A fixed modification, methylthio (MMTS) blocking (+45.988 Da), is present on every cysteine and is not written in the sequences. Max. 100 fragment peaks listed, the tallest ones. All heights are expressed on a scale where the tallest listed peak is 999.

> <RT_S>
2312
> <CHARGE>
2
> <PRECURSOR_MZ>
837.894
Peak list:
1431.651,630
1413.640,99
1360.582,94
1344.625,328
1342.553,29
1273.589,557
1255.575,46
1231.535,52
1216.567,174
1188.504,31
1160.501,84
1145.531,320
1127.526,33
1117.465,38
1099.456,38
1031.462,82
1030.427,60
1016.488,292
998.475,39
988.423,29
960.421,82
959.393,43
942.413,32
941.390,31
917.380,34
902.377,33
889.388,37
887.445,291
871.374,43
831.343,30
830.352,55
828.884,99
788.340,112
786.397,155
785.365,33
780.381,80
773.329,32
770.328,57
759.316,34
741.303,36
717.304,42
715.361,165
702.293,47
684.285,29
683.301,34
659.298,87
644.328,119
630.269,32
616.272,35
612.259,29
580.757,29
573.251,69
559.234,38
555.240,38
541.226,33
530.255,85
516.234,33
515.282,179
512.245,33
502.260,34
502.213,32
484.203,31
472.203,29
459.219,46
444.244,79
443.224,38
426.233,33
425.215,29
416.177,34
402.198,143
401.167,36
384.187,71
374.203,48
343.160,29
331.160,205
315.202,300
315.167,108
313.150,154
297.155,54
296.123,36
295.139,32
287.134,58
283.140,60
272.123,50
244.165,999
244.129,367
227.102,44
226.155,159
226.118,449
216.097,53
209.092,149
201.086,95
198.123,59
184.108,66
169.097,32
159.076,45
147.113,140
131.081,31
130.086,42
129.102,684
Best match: DKSAGAEETAAEAEAPK
Assignment confidence: 0.99
Runners-up: -
Modified residues: none
Elemental formula: C68H111N19O30
Calculated mass: 1673.7744 Da
Backbone bonds with an ion: 16 of 16
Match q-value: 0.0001
Stretches of unproven order: none
Ions assigned: 129.10 -> y_1-H2O+, 130.09 -> y_1-NH3+, 131.08 -> int(SA-CO), 147.11 -> y_1+, 159.08 -> int(SA), 169.10 -> int(AP), 201.09 -> int(AE), 216.10 -> int(SAG), 226.12 -> b_2-H2O+, 226.16 -> y_2-H2O+, 227.10 -> b_2-NH3+, 244.13 -> b_2+, 244.17 -> y_2+, 272.12 -> int(AAE), 287.13 -> int(SAGA), 313.15 -> b_3-H2O+, 315.20 -> y_3+, 331.16 -> b_3+, 343.16 -> int(AAEA), 374.20 -> a_4+, 384.19 -> b_4-H2O+, 401.17 -> int(AEAE), 402.20 -> b_4+, 426.23 -> y_4-H2O+, 444.24 -> y_4+, 459.22 -> b_5+, 472.20 -> b_10-NH3++, 502.26 -> a_6+, 512.25 -> b_6-H2O+, 515.28 -> y_5+, 516.23 -> b_11++, 530.26 -> b_6+, 580.76 -> b_12++, 616.27 -> b_13++, 644.33 -> y_6+, 659.30 -> b_7+, 715.36 -> y_7+, 770.33 -> b_8-H2O+, 780.38 -> y_16++, 786.40 -> y_8+, 788.34 -> b_8+, 828.88 -> prec-H2O++, 871.37 -> b_9-H2O+, 887.45 -> y_9+, 889.39 -> b_9+, 942.41 -> b_10-H2O+, 960.42 -> b_10+, 998.48 -> y_10-H2O+, 1016.49 -> y_10+, 1031.46 -> b_11+, 1127.53 -> y_11-H2O+, 1145.53 -> y_11+, 1160.50 -> b_12+, 1216.57 -> y_12+, 1231.54 -> b_13+, 1255.58 -> y_13-H2O+, 1273.59 -> y_13+, 1344.63 -> y_14+, 1360.58 -> b_14+

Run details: The origin of the sample is Marchantia polymorpha. Cleavage enzyme: trypsin. Fragmentation was carried out by HCD, with Orbitrap Exploris 480 as the instrument.